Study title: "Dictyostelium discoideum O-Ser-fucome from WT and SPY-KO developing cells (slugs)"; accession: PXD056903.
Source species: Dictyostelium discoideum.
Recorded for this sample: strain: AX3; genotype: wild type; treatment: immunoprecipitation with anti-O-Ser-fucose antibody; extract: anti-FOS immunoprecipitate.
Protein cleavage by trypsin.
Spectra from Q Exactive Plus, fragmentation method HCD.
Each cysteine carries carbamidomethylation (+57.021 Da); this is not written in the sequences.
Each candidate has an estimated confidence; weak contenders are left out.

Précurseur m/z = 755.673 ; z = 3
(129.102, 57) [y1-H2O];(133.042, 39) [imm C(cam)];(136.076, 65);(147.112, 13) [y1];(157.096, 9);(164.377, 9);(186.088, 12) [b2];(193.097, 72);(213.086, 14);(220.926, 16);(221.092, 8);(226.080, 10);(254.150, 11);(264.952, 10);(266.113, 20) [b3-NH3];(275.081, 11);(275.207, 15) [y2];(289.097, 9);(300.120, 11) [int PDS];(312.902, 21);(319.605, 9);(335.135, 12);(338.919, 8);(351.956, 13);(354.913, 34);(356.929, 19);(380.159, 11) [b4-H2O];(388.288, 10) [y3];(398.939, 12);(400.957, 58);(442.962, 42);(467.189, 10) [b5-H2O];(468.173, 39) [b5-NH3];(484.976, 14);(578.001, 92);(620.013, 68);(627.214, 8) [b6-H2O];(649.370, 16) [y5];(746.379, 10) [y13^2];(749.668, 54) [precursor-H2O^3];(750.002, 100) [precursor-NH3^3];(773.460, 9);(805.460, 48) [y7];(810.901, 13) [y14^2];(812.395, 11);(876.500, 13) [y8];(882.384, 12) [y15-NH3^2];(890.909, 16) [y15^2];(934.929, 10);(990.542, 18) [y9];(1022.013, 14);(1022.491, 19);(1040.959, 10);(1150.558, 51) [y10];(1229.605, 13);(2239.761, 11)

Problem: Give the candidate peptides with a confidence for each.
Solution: QGPDSCEQNVCNAGVCTIKK
Assignment confidence: very high, 99%
Also possible: nothing close

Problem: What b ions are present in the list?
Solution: b2.

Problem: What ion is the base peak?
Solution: m/z 750.002: precursor-NH3^3, the whole peptide after loss of ammonia.